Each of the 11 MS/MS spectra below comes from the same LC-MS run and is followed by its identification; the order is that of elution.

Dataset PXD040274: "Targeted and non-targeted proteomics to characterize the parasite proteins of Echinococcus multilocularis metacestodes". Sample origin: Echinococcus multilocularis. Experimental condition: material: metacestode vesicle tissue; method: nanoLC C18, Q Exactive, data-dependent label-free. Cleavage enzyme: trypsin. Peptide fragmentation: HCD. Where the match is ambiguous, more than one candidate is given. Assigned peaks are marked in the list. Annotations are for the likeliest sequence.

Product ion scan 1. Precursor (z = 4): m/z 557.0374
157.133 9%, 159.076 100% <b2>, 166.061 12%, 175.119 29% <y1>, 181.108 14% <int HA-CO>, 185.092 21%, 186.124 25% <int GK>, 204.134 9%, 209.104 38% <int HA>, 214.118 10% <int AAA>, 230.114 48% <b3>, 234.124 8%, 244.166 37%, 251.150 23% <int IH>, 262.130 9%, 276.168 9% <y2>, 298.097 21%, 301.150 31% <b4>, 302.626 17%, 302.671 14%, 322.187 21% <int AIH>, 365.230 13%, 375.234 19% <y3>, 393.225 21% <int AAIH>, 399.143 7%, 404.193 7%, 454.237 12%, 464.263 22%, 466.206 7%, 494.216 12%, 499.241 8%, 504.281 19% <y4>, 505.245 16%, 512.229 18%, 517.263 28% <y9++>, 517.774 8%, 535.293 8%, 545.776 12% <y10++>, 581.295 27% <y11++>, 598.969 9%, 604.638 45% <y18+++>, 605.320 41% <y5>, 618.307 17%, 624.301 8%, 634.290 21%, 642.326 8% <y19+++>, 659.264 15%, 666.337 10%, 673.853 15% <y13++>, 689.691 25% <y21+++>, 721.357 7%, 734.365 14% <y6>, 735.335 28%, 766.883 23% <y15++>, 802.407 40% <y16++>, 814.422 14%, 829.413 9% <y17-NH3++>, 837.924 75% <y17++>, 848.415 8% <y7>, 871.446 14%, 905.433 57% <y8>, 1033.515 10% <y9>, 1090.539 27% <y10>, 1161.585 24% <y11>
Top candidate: SAAAIHAAGEGKAGKGNETEVTR
Chance of being right: 99%
Modifications: none | Theoretical neutral mass: 2224.1196 Da | Precursor mass error: +0.4 ppm | Backbone bonds with an ion: 19 of 22 | Residues the ladder does not order: S1-A2, G9-E10, G11-K12
Probably mixed in: C[Carbamidomethyl]HTIM[Oxidation]NC[Carbamidomethyl]TETC[Carbamidomethyl]PK (3+), giving 244.17 = y2, 298.10 = b2, 399.14 = b3, 404.19 = y3, 505.25 = y4, 512.23 = b4, 659.26 = b5, 735.34 = y6

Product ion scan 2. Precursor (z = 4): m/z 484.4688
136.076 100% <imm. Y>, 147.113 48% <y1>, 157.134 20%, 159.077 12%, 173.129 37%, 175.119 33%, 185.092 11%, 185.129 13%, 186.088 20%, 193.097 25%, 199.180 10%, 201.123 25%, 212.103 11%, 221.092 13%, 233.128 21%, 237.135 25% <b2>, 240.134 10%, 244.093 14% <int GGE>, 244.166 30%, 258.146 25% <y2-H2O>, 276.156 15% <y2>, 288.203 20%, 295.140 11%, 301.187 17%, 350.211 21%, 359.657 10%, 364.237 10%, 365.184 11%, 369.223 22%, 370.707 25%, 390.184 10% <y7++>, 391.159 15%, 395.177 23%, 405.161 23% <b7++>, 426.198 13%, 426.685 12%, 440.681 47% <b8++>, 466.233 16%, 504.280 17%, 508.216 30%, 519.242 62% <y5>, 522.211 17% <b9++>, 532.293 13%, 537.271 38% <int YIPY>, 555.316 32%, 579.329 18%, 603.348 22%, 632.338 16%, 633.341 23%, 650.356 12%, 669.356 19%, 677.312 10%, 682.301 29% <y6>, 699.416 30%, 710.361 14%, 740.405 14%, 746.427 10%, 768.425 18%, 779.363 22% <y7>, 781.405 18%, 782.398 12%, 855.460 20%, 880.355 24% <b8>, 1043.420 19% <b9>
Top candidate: VHMGHSC[Carbamidomethyl]AYIPYGGEEK
Chance of being right: 99%
Modifications: carbamidomethylation on C7 | Theoretical neutral mass: 1933.8451 Da | Precursor mass error: +0.5 ppm | Backbone bonds with an ion: 9 of 16 | Residues the ladder does not order: V1-H2, M3-C7, G13-E15

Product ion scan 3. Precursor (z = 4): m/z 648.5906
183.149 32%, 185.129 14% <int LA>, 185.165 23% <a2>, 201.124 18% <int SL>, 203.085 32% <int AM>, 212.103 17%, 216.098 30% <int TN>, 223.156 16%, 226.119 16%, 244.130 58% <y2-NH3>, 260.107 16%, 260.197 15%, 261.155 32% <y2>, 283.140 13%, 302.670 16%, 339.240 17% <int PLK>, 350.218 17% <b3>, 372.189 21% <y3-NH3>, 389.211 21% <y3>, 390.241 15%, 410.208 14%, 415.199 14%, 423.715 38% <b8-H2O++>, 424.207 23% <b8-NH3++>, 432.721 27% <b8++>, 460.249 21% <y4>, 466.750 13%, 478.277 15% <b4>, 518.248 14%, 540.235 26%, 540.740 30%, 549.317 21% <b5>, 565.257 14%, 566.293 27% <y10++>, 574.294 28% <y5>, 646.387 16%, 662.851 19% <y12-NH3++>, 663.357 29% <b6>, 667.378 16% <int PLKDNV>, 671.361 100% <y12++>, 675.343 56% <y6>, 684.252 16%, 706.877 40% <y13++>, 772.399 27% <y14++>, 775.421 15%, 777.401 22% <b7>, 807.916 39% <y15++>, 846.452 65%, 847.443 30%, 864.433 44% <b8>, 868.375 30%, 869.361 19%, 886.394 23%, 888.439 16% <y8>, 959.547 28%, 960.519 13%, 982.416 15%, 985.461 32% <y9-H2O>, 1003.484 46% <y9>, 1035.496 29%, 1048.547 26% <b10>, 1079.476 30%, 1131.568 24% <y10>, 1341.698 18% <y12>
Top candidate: IVHQANNSLAMAPLKDNVTNAQNK
Chance of being right: 99%
Modifications: none | Theoretical neutral mass: 2590.3286 Da | Precursor mass error: +1.8 ppm | Backbone bonds with an ion: 18 of 23 | Residues the ladder does not order: I1-H3, P13-L14, N17-V18, N23-K24

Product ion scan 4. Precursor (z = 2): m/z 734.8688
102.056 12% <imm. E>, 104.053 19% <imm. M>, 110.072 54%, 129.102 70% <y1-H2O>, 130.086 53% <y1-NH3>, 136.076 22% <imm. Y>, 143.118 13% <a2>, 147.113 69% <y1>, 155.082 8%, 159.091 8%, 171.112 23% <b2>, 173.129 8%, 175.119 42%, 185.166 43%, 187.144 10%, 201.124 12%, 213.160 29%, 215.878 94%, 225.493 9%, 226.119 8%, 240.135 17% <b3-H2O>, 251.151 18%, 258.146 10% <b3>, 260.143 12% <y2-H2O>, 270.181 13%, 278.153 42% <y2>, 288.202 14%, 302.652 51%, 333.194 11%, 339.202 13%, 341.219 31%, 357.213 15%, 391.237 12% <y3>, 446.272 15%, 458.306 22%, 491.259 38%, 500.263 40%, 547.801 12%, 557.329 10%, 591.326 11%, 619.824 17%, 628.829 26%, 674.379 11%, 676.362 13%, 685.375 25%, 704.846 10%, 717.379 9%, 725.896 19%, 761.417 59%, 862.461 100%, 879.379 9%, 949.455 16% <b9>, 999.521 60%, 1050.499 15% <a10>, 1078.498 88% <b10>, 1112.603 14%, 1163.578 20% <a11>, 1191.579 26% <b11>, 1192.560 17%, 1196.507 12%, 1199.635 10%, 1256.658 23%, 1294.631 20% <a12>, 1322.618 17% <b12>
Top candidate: VASRPGMYSELMK
Chance of being right: 99%
Modifications: none | Theoretical neutral mass: 1467.7214 Da | Precursor mass error: +1.1 ppm | Backbone bonds with an ion: 6 of 12 | Residues the ladder does not order: V1-A2, R4-S9
Probably mixed in: VLGSLHTSSEAVLR (2+), giving 175.12 = y1, 213.16 = b2, 270.18 = b3, 288.20 = y2, 357.21 = b4, 458.31 = y4, 674.38 = y6, 761.42 = y7, 862.46 = y8, 999.52 = y9, 1112.60 = y10, 1199.64 = y11, 1256.66 = y12

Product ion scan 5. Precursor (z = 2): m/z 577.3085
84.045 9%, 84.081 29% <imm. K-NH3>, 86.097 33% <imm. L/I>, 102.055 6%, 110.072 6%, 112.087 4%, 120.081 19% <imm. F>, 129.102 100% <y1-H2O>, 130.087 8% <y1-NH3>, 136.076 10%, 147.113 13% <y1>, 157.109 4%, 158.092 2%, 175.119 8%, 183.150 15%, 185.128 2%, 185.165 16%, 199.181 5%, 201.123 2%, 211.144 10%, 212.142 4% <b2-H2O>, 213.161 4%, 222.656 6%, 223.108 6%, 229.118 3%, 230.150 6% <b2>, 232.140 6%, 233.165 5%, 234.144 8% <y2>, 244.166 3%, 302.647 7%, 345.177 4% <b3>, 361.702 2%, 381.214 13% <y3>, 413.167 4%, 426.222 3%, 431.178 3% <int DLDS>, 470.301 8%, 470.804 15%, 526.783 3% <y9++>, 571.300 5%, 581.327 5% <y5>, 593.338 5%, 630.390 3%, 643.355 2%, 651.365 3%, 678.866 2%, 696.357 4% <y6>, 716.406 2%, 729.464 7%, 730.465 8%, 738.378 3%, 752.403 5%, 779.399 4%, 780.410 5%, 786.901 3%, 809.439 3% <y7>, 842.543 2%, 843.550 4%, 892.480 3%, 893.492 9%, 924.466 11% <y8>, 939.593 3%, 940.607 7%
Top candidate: TKDLDSIFSK
Chance of being right: 99%
Modifications: none | Theoretical neutral mass: 1152.6027 Da | Precursor mass error: -0.2 ppm | Backbone bonds with an ion: 8 of 9 | Residues the ladder does not order: S6-I7
Probably mixed in: LVPLVQNLKK (2+), giving 213.16 = b2, 630.39 = y5, 729.46 = y6, 842.54 = y7, 939.59 = y8

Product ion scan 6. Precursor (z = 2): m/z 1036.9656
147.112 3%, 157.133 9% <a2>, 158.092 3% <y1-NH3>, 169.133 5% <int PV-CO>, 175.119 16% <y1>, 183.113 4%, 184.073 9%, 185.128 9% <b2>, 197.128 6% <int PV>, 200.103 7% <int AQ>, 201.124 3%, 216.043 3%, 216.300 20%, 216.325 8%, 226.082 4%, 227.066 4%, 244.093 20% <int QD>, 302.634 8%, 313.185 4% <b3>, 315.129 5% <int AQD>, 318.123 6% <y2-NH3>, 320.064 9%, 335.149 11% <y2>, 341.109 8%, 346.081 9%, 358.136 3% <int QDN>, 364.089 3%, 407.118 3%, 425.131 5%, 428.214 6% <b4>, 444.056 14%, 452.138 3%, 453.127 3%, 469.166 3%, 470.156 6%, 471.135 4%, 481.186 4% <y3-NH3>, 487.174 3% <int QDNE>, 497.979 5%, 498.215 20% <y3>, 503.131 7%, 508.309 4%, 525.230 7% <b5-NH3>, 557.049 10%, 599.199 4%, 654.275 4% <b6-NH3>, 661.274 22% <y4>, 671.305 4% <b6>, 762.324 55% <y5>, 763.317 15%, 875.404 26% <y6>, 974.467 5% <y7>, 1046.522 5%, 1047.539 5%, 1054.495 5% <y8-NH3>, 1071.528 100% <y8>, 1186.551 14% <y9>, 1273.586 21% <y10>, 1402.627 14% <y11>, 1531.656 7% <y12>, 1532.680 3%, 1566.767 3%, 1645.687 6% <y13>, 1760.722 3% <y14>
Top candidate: LAQDNEESDPVITYYC[Carbamidomethyl]R
Chance of being right: 99%
Modifications: carbamidomethylation on C16 | Theoretical neutral mass: 2071.9157 Da | Precursor mass error: +0.5 ppm | Backbone bonds with an ion: 15 of 16 | Residues the ladder does not order: L1-A2

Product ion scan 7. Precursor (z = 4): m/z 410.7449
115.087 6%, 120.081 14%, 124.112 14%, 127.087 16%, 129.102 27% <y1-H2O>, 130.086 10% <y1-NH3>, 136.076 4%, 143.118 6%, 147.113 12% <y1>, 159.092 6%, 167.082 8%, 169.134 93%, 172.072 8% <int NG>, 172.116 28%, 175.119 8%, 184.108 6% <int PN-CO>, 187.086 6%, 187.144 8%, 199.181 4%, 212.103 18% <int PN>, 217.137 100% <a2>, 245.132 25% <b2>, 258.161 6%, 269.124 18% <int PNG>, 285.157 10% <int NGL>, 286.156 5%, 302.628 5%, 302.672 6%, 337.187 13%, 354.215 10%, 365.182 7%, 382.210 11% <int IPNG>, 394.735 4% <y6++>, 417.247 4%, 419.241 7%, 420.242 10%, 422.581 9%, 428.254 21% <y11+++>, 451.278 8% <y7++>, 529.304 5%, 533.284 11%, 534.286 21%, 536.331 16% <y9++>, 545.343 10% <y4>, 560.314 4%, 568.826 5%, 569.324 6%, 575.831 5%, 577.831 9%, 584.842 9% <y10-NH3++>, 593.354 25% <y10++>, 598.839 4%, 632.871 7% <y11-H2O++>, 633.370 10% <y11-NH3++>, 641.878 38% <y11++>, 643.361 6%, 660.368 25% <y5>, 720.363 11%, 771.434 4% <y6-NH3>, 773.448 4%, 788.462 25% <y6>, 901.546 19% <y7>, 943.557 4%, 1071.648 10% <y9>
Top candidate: LMIPNGLIKDRIEK
Chance of being right: 99%
Modifications: none | Theoretical neutral mass: 1638.9491 Da | Precursor mass error: +0.8 ppm | Backbone bonds with an ion: 9 of 13 | Residues the ladder does not order: L1-M2, G6-L7, R11-E13

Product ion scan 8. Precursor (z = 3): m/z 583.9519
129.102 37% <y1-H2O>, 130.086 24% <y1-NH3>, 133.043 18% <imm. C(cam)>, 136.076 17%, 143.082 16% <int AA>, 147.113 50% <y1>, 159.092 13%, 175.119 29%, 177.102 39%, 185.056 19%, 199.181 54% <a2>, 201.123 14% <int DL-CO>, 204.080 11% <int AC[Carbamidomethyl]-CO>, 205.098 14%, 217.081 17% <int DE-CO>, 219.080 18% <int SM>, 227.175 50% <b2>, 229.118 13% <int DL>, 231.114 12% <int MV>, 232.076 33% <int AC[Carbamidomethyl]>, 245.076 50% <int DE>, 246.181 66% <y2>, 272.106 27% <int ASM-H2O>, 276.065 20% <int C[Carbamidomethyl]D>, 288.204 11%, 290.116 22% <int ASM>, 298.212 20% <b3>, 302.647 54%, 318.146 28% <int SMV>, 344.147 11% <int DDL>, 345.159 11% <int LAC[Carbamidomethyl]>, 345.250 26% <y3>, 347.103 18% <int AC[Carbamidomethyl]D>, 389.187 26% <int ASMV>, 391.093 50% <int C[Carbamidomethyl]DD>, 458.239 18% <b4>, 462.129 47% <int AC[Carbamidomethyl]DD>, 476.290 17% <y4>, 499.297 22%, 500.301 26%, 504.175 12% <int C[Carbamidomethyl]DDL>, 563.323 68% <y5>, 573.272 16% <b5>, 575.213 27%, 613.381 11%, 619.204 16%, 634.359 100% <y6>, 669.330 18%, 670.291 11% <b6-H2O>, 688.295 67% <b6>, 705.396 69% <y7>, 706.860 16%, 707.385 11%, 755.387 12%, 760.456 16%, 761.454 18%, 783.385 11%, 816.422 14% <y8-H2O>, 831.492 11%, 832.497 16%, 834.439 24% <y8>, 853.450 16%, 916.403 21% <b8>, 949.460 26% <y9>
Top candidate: ILAC[Carbamidomethyl]DDLDEAASMVVK
Chance of being right: 99%
Modifications: carbamidomethylation on C4 | Theoretical neutral mass: 1748.8325 Da | Precursor mass error: +0.8 ppm | Backbone bonds with an ion: 14 of 15 | Residues the ladder does not order: none

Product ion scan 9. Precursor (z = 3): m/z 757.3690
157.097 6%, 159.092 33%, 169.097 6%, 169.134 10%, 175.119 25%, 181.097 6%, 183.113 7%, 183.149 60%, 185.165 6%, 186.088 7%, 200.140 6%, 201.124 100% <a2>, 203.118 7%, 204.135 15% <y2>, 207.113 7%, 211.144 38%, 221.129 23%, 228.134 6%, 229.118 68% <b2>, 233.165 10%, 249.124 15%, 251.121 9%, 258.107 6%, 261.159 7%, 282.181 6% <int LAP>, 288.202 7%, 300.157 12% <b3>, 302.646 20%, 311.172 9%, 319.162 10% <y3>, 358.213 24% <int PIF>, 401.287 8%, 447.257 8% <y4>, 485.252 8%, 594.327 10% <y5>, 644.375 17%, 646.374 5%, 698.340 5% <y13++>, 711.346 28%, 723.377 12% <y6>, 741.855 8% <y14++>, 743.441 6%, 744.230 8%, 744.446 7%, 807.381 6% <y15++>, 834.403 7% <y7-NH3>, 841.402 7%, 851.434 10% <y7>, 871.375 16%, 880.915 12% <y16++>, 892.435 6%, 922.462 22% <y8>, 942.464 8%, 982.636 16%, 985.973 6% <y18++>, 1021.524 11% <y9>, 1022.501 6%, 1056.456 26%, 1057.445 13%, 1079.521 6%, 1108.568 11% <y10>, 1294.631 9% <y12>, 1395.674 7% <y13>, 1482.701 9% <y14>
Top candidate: DLAPIFMSTGESVAQEFKDGK
Chance of being right: 99%
Modifications: none | Theoretical neutral mass: 2269.0936 Da | Precursor mass error: -3.7 ppm | Backbone bonds with an ion: 16 of 20 | Residues the ladder does not order: D1-L2, P4-I5, G10-E11, G20-K21

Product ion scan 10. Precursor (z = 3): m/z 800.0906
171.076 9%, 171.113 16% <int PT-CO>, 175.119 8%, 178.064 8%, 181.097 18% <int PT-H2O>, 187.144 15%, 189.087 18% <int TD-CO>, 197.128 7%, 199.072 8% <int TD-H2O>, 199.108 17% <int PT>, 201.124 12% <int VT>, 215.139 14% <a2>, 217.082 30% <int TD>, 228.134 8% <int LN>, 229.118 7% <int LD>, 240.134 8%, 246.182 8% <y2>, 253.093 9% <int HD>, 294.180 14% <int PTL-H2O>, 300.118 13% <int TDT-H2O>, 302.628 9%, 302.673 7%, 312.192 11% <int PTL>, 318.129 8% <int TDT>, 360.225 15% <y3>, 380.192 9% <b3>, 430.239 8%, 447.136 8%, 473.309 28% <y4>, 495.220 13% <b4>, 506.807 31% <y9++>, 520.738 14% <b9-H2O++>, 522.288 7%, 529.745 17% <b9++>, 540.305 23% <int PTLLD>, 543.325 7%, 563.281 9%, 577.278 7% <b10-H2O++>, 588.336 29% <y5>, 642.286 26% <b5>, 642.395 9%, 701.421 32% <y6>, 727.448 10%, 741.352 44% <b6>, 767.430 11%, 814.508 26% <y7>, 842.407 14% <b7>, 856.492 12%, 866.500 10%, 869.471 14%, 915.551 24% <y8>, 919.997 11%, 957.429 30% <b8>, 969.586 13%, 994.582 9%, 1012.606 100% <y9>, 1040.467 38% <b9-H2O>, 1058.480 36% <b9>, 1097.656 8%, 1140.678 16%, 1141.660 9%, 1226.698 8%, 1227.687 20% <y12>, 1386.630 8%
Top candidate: LEHDFVTDTLSGAPTLLDLNVK
Chance of being right: 99%
Modifications: none | Theoretical neutral mass: 2397.2428 Da | Precursor mass error: +3.0 ppm | Backbone bonds with an ion: 16 of 21 | Residues the ladder does not order: L1-H3, S11-A13, V21-K22

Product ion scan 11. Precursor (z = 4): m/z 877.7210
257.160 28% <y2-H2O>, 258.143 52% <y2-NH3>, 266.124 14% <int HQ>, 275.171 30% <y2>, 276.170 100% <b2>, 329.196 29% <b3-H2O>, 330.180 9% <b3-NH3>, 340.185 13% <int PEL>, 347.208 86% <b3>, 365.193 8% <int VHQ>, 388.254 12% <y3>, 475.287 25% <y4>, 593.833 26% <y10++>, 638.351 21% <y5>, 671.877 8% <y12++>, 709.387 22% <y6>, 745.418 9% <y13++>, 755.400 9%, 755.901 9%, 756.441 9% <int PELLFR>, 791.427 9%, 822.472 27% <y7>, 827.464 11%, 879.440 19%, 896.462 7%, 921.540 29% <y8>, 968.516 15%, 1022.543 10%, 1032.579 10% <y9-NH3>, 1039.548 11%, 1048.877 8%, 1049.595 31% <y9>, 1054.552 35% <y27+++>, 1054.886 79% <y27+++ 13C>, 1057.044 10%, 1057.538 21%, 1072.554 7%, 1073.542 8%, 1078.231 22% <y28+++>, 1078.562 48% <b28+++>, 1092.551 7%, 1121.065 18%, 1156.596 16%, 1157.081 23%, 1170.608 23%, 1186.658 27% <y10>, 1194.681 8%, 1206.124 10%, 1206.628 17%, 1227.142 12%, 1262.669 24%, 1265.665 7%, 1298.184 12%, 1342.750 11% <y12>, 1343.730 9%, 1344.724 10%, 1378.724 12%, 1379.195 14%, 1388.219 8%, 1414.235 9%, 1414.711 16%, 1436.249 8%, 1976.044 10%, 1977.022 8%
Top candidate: FKAPELLFRPDLIGEEYFGVHQVLAYSIQK
Chance of being right: 90%
Modifications: none | Theoretical neutral mass: 3506.8602 Da | Precursor mass error: -1.5 ppm | Backbone bonds with an ion: 13 of 29 | Residues the ladder does not order: F1-K2, P4-Y17, G19-V20, Q29-K30